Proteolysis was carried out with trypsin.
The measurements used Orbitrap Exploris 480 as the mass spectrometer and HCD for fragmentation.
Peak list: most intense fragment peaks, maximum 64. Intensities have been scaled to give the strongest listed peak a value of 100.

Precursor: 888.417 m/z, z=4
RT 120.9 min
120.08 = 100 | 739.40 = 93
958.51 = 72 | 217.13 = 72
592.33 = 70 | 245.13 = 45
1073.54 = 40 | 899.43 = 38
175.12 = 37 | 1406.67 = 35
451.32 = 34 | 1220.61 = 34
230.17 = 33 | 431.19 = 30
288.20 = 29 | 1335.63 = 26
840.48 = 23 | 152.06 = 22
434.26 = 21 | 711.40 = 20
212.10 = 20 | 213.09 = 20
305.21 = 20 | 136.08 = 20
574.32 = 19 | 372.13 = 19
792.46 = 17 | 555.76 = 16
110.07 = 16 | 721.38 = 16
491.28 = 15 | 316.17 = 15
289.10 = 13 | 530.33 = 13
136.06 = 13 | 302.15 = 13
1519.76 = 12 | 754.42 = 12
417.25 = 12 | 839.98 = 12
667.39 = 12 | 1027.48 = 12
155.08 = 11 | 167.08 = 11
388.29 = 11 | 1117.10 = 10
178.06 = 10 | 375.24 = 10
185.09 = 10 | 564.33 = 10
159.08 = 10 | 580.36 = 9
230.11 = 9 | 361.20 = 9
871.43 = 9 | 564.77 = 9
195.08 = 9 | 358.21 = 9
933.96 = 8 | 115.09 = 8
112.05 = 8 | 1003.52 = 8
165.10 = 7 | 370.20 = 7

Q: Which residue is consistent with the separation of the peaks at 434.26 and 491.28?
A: A difference of 57.02 is observed; it matches glycine (G), residue mass 57.02.

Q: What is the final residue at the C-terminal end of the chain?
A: R = arginine.

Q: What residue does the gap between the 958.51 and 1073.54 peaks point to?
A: For a gap of 115.03, the match is asparagine (N) with deamidation, with residue mass 115.03.

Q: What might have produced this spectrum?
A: {"(+304.21)-EGTFC(+57.02)QTASGQDGSGPFLADFN(+0.98)GFSHLELR": "99%"}

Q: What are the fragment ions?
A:
- 110.07: imm. H
- 120.08: imm. F
- 155.08: internal-GP
- 159.08: internal-GT
- 175.12: y1
- 212.10: internal-QT-18
- 217.13: internal-PF-28
- 230.11: internal-QT
- 245.13: internal-PF
- 288.20: y2
- 289.10: internal-C(+57.02)Q
- 302.15: internal-GPF
- 305.21: intact tag
- 358.21: internal-PFL
- 417.25: y3
- 434.26: b1
- 491.28: b2
- 530.33: y4
- 564.33: a3
- 574.32: b3-18
- 592.33: b3
- 667.39: y5
- 711.40: a4
- 721.38: b4-18
- 739.40: b4
- 754.42: y6
- 871.43: a5
- 899.43: b5
- 958.51: y8
- 1027.48: b6
- 1073.54: y9
- 1220.61: y10
- 1335.63: y11
- 1406.67: y12
- 1519.76: y13

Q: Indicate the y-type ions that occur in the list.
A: y1, y2, y3, y4, y5, y6, y8, y9, y10, y11, y12 and y13.

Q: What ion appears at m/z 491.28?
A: mz=491.28; ion=b2; description=the first 2 residues (EG), charge 1+

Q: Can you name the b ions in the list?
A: b1, b2, b3, b4, b5 and b6.

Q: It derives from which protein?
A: Agrin (AGRN, O00468), residues 1620 to 1649.